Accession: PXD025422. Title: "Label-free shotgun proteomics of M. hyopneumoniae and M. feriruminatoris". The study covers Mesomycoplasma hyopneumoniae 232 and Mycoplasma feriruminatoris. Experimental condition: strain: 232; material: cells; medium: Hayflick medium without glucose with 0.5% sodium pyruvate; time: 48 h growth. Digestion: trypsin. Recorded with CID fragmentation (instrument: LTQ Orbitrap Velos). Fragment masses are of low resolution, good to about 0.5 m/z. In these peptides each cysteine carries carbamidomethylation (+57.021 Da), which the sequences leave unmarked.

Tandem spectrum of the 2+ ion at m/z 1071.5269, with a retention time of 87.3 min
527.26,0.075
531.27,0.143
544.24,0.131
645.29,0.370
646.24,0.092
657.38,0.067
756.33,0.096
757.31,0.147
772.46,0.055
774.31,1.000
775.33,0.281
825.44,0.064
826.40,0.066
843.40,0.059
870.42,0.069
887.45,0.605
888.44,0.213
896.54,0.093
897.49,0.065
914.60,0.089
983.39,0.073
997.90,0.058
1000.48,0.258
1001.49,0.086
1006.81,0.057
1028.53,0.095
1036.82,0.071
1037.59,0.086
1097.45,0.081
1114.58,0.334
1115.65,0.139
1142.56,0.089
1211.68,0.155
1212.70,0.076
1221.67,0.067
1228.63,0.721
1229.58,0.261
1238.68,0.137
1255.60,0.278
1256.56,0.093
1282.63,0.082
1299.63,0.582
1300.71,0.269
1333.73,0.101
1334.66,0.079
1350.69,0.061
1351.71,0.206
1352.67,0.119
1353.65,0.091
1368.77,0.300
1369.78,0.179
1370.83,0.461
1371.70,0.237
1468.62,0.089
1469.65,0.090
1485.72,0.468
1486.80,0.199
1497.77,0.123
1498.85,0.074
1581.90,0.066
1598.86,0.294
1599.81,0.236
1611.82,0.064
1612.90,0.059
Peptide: STQNILDAANNLIENNQNR
ID confidence: very strong, 99%
PTMs: none
Molecular formula: C86H144N30O34
Theoretical neutral mass: 2141.0461 Da
Explained intensity: 92%
Backbone bonds with an ion: 11 of 18
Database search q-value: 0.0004
Residues whose order the peaks leave open: S1-I5, N16-R19
Assignments:
527.26,0.075 [b5-NH3]
531.27,0.143 [y4]
544.24,0.131 [b5]
645.29,0.370 [y5]
646.24,0.092 [y5 iso1]
657.38,0.067 [b6]
756.33,0.096 [y6-H2O]
757.31,0.147 [y6-NH3]
772.46,0.055 [b7]
774.31,1.000 [y6]
775.33,0.281 [y6 iso1]
825.44,0.064 [b8-H2O]
826.40,0.066 [b8-NH3]
843.40,0.059 [b8]
870.42,0.069 [y7-NH3]
887.45,0.605 [y7]
888.44,0.213 [y7 iso1]
896.54,0.093 [b9-H2O]
897.49,0.065 [?]
914.60,0.089 [b9]
983.39,0.073 [?]
997.90,0.058 [?]
1000.48,0.258 [y8]
1001.49,0.086 [y8 iso1]
1006.81,0.057 [?]
1028.53,0.095 [b10]
1036.82,0.071 [?]
1037.59,0.086 [?]
1097.45,0.081 [y9-NH3]
1114.58,0.334 [y9]
1115.65,0.139 [y9 iso1]
1142.56,0.089 [b11]
1211.68,0.155 [y10-NH3]
1212.70,0.076 [y10-NH3 iso1]
1221.67,0.067 [?]
1228.63,0.721 [y10]
1229.58,0.261 [y10 iso1]
1238.68,0.137 [b12-NH3]
1255.60,0.278 [b12]
1256.56,0.093 [b12 iso1]
1282.63,0.082 [y11-NH3]
1299.63,0.582 [y11]
1300.71,0.269 [y11 iso1]
1333.73,0.101 [?]
1334.66,0.079 [?]
1350.69,0.061 [b13-H2O]
1351.71,0.206 [b13-NH3]
1352.67,0.119 [?]
1353.65,0.091 [?]
1368.77,0.300 [b13]
1369.78,0.179 [b13 iso1]
1370.83,0.461 [y12]
1371.70,0.237 [y12 iso1]
1468.62,0.089 [y13-NH3]
1469.65,0.090 [?]
1485.72,0.468 [y13]
1486.80,0.199 [y13 iso1]
1497.77,0.123 [b14]
1498.85,0.074 [b14 iso1]
1581.90,0.066 [y14-NH3]
1598.86,0.294 [y14]
1599.81,0.236 [y14 iso1]
1611.82,0.064 [b15]
1612.90,0.059 [b15 iso1]